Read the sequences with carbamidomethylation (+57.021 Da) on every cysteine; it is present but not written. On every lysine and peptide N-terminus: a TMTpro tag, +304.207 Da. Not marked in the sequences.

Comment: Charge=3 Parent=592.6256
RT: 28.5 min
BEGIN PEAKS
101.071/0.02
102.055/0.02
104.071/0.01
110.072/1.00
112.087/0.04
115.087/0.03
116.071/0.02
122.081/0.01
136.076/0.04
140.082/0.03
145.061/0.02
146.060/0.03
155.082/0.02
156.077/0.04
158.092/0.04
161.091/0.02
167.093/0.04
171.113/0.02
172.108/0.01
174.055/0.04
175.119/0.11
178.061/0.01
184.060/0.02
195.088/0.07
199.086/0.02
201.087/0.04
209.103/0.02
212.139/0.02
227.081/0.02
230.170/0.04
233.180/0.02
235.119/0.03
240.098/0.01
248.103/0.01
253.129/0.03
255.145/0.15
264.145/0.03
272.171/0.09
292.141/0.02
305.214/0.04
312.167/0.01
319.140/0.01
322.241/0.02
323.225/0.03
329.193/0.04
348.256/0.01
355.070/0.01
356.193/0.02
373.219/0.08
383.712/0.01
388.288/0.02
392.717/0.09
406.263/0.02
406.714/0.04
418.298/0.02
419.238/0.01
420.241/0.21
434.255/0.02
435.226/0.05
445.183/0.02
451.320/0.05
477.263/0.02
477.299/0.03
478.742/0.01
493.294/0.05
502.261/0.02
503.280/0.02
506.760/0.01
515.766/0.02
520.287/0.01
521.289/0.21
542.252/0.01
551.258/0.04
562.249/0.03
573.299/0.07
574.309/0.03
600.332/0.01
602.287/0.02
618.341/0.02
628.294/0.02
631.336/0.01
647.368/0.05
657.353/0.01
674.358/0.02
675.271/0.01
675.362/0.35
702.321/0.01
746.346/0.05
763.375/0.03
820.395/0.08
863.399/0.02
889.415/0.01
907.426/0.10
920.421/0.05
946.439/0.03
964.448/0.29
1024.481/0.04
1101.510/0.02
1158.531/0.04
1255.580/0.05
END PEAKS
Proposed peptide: DTPGHGSGW(+3.99)AETPR (fairly high)
Mass error: -0.5 ppm
Matched intensity: 74%
Labelled peaks: {"175.119": "y1", "272.171": "y2", "373.219": "y3", "502.261": "y4", "573.299": "y5", "763.375": "y6", "820.395": "y7", "907.426": "y8", "964.448": "y9", "1101.510": "y10", "551.258": "y10++", "1158.531": "y11", "1255.580": "y12", "628.294": "y12++", "420.241": "b1", "521.289": "b2", "618.341": "b3", "675.362": "b4", "406.714": "b5++", "435.226": "b6++", "478.742": "b7++", "602.287": "b9++", "158.092": "y1-NH3", "255.145": "y2-NH3", "356.193": "y3-NH3", "746.346": "y6-NH3", "889.415": "y8-H2O", "946.439": "y9-H2O", "542.252": "y10-H2O++", "503.280": "b2-H2O", "600.332": "b3-H2O", "657.353": "b4-H2O", "493.294": "a2", "647.368": "a4", "145.061": "int GS", "155.082": "int PG", "167.093": "int GH-CO", "195.088": "int GH", "201.087": "int AE", "248.103": "int GW(+3.99)", "292.141": "int PGH", "319.140": "int GW(+3.99)A", "102.055": "immonium E", "110.072": "immonium H", "112.087": "immonium R-NH3", "305.214": "intact tag"}

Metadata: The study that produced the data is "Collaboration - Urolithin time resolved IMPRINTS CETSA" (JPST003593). Sample species: Homo sapiens. Experimental condition: strain: HEK293; material: cells; fraction: 2. The protease used was trypsin. The instrument in this experiment was Q Exactive; ions were fragmented by HCD.